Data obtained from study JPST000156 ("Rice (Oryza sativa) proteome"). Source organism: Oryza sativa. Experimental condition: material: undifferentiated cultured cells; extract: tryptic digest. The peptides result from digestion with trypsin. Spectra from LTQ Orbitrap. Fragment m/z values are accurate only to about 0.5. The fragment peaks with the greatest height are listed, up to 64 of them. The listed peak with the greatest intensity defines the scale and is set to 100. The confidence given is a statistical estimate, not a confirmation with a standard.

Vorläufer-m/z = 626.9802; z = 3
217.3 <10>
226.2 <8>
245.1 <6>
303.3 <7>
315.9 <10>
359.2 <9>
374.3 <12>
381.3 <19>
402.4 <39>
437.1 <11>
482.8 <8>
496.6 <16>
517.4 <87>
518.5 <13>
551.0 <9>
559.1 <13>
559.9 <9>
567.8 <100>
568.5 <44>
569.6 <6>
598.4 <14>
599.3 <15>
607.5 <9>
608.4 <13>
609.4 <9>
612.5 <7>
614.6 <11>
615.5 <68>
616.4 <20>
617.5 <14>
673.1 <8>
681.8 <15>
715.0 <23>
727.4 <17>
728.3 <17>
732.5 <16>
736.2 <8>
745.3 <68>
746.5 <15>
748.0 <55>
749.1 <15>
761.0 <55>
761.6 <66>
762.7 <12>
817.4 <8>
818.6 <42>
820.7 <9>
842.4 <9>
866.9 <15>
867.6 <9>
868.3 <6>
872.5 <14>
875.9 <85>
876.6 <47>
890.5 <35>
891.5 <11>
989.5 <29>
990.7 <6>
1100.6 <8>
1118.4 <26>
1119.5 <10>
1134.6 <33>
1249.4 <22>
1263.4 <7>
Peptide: KDDGTVEPFEMIDVKR
Assignment confidence: 0.99
Mods: none; Calculated mass: 1877.9193 Da; Precursor error: -0.3 ppm; Bonds covered: 12 of 15; Taxon: Oryza sativa
Fragment assignments:
217.3 <10> <?>
226.2 <8> <?>
245.1 <6> <?>
303.3 <7> <y2>
315.9 <10> <y5^2>
359.2 <9> <b3>
374.3 <12> <?>
381.3 <19> <y6^2>
402.4 <39> <y3>
437.1 <11> <?>
482.8 <8> <?>
496.6 <16> <?>
517.4 <87> <y4>
518.5 <13> <y4 iso1>
551.0 <9> <b10-H2O^2>
559.1 <13> <?>
559.9 <9> <?>
567.8 <100> <y9^2>
568.5 <44> <?>
569.6 <6> <?>
598.4 <14> <?>
599.3 <15> <b6-NH3>
607.5 <9> <?>
608.4 <13> <?>
609.4 <9> <?>
612.5 <7> <y5-H2O>
614.6 <11> <?>
615.5 <68> <?>
616.4 <20> <?>
617.5 <14> <?>
673.1 <8> <b12-H2O^2 or y11-H2O^2>
681.8 <15> <b12^2 or y11^2>
715.0 <23> <?>
727.4 <17> <b7-H2O>
728.3 <17> <b7-NH3>
732.5 <16> <y12^2>
736.2 <8> <?>
745.3 <68> <b7>
746.5 <15> <b7 iso1>
748.0 <55> <?>
749.1 <15> <?>
761.0 <55> <y13^2>
761.6 <66> <y6>
762.7 <12> <y6 iso1>
817.4 <8> <?>
818.6 <42> <y14^2>
820.7 <9> <?>
842.4 <9> <b8>
866.9 <15> <?>
867.6 <9> <?>
868.3 <6> <?>
872.5 <14> <y7-H2O>
875.9 <85> <y15^2>
876.6 <47> <?>
890.5 <35> <y7>
891.5 <11> <y7 iso1>
989.5 <29> <b9>
990.7 <6> <b9 iso1>
1100.6 <8> <?>
1118.4 <26> <b10>
1119.5 <10> <b10 iso1>
1134.6 <33> <y9>
1249.4 <22> <b11>
1263.4 <7> <?>